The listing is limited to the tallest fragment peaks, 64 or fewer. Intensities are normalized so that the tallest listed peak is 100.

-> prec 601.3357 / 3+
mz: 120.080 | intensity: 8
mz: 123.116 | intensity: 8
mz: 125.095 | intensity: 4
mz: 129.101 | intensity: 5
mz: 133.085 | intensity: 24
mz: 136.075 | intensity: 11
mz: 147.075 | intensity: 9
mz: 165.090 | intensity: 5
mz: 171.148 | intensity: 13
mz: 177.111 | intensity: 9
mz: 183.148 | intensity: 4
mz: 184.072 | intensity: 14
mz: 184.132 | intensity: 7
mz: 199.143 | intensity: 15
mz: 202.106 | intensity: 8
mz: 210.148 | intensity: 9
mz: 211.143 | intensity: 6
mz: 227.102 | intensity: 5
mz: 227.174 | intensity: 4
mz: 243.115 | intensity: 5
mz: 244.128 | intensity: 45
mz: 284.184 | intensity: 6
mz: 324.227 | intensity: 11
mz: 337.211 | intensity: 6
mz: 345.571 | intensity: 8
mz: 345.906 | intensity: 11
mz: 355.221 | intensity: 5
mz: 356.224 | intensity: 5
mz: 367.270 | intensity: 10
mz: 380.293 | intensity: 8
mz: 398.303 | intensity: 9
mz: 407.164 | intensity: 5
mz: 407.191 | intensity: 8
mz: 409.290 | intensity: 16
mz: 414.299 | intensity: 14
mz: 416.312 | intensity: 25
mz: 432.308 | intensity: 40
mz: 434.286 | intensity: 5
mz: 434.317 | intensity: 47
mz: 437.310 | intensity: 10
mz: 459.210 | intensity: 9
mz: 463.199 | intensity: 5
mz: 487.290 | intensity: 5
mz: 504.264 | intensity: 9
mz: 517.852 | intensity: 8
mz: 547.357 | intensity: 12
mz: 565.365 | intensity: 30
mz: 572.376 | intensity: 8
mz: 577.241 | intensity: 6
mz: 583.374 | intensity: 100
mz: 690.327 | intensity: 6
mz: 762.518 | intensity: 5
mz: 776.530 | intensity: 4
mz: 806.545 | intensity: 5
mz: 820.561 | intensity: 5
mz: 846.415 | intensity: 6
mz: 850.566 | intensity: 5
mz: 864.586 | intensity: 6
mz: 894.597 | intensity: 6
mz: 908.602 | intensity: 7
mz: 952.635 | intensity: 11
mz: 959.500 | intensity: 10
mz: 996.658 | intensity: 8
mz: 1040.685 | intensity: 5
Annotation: 147.075 [y1 +Q], 244.128 [y2 +P], 407.191 [y3 +Y], 199.143 [b2 +VV], 846.415 [b8], 959.500 [b9 +I], 227.102 [y2-NH3], 171.148 [a2], 120.080 [imm F], 136.075 [imm Y]
Match: VVAPFM(ox)ANIPLLLYPQ (0.90)
Mods: oxidation on M6
Chemical formula: C87H136N18O21S
Calculated mass: 1800.9848 Da
Precursor mass error: +0.3 ppm
Share of listed intensity explained: 17%
Source protein: Prosaposin (PSAP, P07602)
Observed mass: 1800.985 Da
Order taken from the database: A3-N8, P10-L13

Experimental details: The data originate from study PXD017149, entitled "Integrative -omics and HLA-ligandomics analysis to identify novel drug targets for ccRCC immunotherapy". organism=Homo sapiens. Sample conditions: material: tumor tissue; clinical group: clear cell renal cell carcinoma; extract: HLA class II peptides (Tü39 and L243 immunoprecipitation). Measurement was carried out with no protease digestion. Recorded with HCD fragmentation (instrument: LTQ Orbitrap).